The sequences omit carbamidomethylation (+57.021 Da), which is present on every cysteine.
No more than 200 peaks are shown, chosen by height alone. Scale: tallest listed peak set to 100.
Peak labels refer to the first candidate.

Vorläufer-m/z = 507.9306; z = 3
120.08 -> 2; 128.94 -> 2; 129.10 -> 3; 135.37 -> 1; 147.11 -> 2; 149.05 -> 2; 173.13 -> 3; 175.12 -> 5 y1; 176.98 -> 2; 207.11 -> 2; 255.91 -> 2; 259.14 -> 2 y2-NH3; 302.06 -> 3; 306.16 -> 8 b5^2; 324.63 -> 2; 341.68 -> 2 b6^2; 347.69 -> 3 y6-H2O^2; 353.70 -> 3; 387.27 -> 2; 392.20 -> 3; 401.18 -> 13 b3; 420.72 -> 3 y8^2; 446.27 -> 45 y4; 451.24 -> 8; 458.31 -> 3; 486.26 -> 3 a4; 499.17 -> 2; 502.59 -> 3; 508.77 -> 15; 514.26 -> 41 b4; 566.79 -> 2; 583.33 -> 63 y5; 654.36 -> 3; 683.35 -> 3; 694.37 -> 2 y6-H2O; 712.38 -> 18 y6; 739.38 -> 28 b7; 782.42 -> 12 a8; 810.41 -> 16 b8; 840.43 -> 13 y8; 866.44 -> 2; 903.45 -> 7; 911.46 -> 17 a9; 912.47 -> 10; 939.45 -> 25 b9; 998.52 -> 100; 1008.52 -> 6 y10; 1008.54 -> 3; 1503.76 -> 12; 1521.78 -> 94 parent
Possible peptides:
1) RDELPAGAEHGLTR, probability 0.99
Modified residues: none
Calculated monoisotopic mass: 1520.7696 Da
Share of listed intensity explained: 67%
Backbone bonds with an ion: 9 of 13
Protein: Dedicator of cytokinesis protein 1 isoform X1 (LOC113495489, A0A7E5VP45)
Organism: Trichoplusia ni
Measured neutral mass: 1520.770 Da

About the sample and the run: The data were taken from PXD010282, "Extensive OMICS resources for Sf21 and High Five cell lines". Species in the dataset: Spodoptera frugiperda and Trichoplusia ni. Digestion enzyme: trypsin. Processing: isotope clusters collapsed and converted to charge 1; other peaks left as measured.